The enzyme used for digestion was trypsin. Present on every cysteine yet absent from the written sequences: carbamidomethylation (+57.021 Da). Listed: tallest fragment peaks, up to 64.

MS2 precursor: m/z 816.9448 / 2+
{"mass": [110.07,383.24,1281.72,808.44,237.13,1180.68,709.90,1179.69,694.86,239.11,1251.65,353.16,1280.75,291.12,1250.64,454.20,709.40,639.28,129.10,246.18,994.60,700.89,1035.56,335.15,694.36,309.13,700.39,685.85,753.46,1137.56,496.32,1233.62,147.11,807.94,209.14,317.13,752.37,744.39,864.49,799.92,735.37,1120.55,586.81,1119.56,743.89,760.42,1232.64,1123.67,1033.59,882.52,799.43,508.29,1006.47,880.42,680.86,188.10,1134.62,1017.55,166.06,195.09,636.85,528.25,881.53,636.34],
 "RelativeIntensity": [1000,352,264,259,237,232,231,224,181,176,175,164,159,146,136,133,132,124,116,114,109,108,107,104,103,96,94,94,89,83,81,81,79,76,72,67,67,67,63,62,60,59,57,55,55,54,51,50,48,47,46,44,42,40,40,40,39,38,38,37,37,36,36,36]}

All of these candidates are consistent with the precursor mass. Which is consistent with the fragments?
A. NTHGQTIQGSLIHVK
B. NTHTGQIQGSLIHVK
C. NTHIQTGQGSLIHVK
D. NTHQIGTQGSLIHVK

NTHTGQIQGSLIHVK, option B. Matched fragment ions of the b and y series: 17 for A, 19 for B, 15 for C and 15 for D.

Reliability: 0.99
Fragment matches: [(147.11, "y1"), (246.18, "y2"), (383.24, "y3"), (496.32, "y4"), (753.46, "y7"), (881.53, "y8"), (994.60, "y9"), (1179.69, "y11"), (1280.75, "y12"), (709.40, "y13^2"), (353.16, "b3"), (454.20, "b4"), (639.28, "b6"), (752.37, "b7"), (880.42, "b8"), (1137.56, "b11"), (1250.64, "b12"), (694.36, "b13^2"), (743.89, "b14^2"), (129.10, "y1-H2O"), (864.49, "y8-NH3"), (700.39, "y13-H2O^2"), (700.89, "y13-NH3^2"), (335.15, "b3-H2O"), (1006.47, "b10-H2O"), (1119.56, "b11-H2O"), (1120.55, "b11-NH3"), (1232.64, "b12-H2O"), (1233.62, "b12-NH3"), (685.85, "b13-NH3^2"), (735.37, "b14-NH3^2"), (188.10, "a2"), (807.94, "parent-H2O^2"), (808.44, "parent-NH3^2"), (209.14, "internal HV-CO"), (237.13, "internal HV"), (239.11, "internal TH"), (110.07, "imm(H)"), (744.39, "b14^2 M+1"), (1180.68, "y11 M+1"), (1251.65, "b12 M+1")]